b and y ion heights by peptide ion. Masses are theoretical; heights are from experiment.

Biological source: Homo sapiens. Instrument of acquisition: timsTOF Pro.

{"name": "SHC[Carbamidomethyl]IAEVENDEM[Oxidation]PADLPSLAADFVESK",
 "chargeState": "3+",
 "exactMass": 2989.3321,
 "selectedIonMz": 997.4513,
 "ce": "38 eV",
 "peakList": [[716.279,100.0,"b12(2+)"],[582.301,74.8,"y11(2+)"],[780.401,70.4,"y15(2+)"],[857.838,63.4,"b15(2+)"],[1163.594,62.5,"y11"],[385.129,47.6,"b3"],[797.361,46.7,"b7"],[609.324,37.9,"y5"],[795.388,36.6,"y7"],[926.404,35.5,"b8"],[914.380,34.4,"b16(2+)"],[853.919,30.1,"y16(2+)"],[234.145,29.2,"y2"],[1379.105,27.9,"b25(2+)"],[1431.552,27.9,"b12"],[1066.542,27.2,"y10"],[638.843,26.8,"y12(2+)"],[1134.001,25.4,"b21(2+)"],[363.187,24.1,"y3"],[800.324,23.2,"b14(2+)"],[698.293,22.8,"b6"],[918.440,21.9,"y17(2+)"],[975.954,21.9,"y18(2+)"],[285.129,21.7,"b5(2+)"],[1040.447,21.5,"b9"],[462.256,20.6,"y4"],[1276.678,20.2,"y12"],[979.509,19.7,"y9"],[1032.975,19.5,"y19(2+)"],[225.098,19.3,"b2"],[642.762,19.3,"b11(2+)"],[1097.496,19.3,"y20(2+)"],[1006.422,18.6,"b18(2+)"],[498.213,17.8,"b4"],[1098.483,17.8,"b20(2+)"],[1155.474,17.3,"b10"],[1391.705,16.7,"y13"],[866.425,15.8,"y8"],[1062.964,15.8,"b19(2+)"],[1284.516,15.6,"b11"],[724.351,14.5,"y6"],[1147.031,14.0,"y21(2+)"],[1314.583,14.0,"b24(2+)"],[1559.795,13.2,"y15"],[1462.742,12.9,"y14"],[569.250,12.7,"b5"],[962.906,12.7,"b17(2+)"],[578.240,9.9,"b10(2+)"]]}

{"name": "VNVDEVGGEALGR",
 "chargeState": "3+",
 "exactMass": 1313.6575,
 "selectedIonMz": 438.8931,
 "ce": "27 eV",
 "peakList": [[214.119,100.0,"b2"],[659.347,82.7,"y7"],[232.140,80.5,"y2"],[602.326,77.3,"y6"],[545.304,75.1,"y5"],[557.257,73.5,"b5"],[416.262,61.1,"y4"],[313.187,58.4,"b3"],[428.214,38.4,"b4"],[758.416,37.3,"y8"],[770.368,27.6,"b8"],[899.411,22.2,"b9"],[345.224,21.1,"y3"],[656.325,13.5,"b6"],[1002.485,13.0,"y10"]]}

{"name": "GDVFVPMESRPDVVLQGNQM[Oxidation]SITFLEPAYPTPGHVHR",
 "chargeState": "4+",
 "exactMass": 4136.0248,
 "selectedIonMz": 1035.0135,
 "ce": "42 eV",
 "peakList": [[419.193,100.0,"b4"],[272.124,89.9,"b3"],[746.354,84.2,"b7"],[1208.585,79.1,"b22(2+)"],[411.246,70.9,"y3"],[1035.010,69.0,"b19(2+)"],[518.261,64.6,"b5"],[702.379,46.2,"y6"],[1035.017,41.8,"y18(2+)"],[900.480,36.7,"y8"],[1360.676,29.7,"y12"]]}